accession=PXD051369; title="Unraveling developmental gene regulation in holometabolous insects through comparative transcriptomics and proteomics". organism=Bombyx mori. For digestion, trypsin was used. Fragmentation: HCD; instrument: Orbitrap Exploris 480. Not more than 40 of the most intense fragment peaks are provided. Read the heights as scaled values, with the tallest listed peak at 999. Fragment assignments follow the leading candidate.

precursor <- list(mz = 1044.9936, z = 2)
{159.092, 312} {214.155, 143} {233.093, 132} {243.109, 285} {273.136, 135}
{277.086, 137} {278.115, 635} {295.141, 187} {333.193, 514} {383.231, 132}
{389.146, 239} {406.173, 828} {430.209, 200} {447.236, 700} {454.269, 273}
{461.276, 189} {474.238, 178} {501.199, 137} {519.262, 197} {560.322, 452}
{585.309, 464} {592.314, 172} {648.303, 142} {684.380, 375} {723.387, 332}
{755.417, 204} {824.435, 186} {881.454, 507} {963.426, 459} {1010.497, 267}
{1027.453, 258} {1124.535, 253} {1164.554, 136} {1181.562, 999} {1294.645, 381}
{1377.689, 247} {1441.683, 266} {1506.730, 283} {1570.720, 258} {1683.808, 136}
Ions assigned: y2 at 333.193, y3 at 447.236, y4 at 560.322, y5 at 723.387, y6 at 824.435, y7 at 881.454, y8 at 1010.497, y9 at 1124.535, y10 at 1181.562, y11 at 1294.645, y12 at 1441.683, y13 at 1570.720, y14 at 1683.808, b2 at 278.115, b3 at 406.173, b4 at 519.262, b5 at 648.303, y3-NH3 at 430.209, y12-CH4SO at 1377.689, y13-CH4SO at 1506.730, b3-NH3 at 389.146, int. NQ at 243.109, int. EM(ox) at 277.086, imm W at 159.092
Rank 1: YNQLEM(ox)LGNEGTYLNWK, probability 99%
Modified residues: oxidation on M6
Formula: C93H137N23O30S
Mass error: +5.0 ppm
Bond coverage: 14 of 16
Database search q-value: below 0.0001
Taxon: Bombyx mori
Order not shown by the fragments: Y1-N2, W16-K17